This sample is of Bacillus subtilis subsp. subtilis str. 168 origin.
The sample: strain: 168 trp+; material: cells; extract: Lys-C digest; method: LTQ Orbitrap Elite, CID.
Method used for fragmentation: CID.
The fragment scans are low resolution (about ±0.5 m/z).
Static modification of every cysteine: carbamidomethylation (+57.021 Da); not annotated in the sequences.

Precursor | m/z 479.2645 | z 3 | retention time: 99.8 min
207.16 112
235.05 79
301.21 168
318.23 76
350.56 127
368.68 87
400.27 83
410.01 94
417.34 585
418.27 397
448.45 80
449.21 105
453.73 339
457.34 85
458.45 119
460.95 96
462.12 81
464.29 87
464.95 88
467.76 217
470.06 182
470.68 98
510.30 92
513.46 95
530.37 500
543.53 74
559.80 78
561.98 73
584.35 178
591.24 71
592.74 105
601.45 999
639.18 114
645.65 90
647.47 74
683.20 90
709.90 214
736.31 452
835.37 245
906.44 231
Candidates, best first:
#1 AYDVSEAVALVK[Carbamyl]K - 90%
Mods: carbamylation on K12
Formula: C64H106N16O21
Calculated monoisotopic mass: 1434.7718 Da
Error: -0.1 ppm
Backbone bonds with an ion: 9 of 12
Source protein: Large ribosomal subunit protein uL1 (rplA, Q06797)
Residues the ladder does not order: D3-V4, S5-A7
Explained peaks:
* 207.16 = a2
* 235.05 = b2
* 318.23 = y2
* 368.68 = b7(2+)
* 400.27 = y3-NH3
* 417.34 = y3
* 449.21 = b4
* 453.73 = b9(2+)
* 510.30 = b10(2+)
* 530.37 = y4
* 559.80 = b11(2+)
* 584.35 = y5-NH3
* 601.45 = y5
* 645.65 = b12(2+)
* 683.20 = y12(2+)
* 736.31 = b7
* 835.37 = b8
* 906.44 = b9